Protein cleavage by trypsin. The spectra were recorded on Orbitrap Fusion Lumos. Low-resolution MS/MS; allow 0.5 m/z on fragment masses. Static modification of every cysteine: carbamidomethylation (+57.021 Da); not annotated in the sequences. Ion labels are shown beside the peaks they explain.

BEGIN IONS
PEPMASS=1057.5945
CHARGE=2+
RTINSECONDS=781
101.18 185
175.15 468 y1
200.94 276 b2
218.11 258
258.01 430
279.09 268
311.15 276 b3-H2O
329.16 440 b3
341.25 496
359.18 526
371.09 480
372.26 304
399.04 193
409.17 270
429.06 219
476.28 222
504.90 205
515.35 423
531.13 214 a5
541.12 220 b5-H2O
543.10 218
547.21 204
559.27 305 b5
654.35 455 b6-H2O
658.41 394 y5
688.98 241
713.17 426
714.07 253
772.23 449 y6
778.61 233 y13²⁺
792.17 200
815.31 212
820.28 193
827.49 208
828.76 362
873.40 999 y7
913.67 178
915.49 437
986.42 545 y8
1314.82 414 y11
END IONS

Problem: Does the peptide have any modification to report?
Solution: No reportable modification.

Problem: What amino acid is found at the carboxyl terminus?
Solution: That is arginine (R).

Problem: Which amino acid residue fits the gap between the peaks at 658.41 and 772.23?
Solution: Taking the difference yields 113.82, in agreement with asparagine (N), residue mass 114.04.

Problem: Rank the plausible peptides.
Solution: SLQETIQSLKLTNQELLR [99%]

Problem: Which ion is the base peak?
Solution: What appears at m/z 873.40 is y7, namely the last 7 residues (TNQELLR), charge 1+.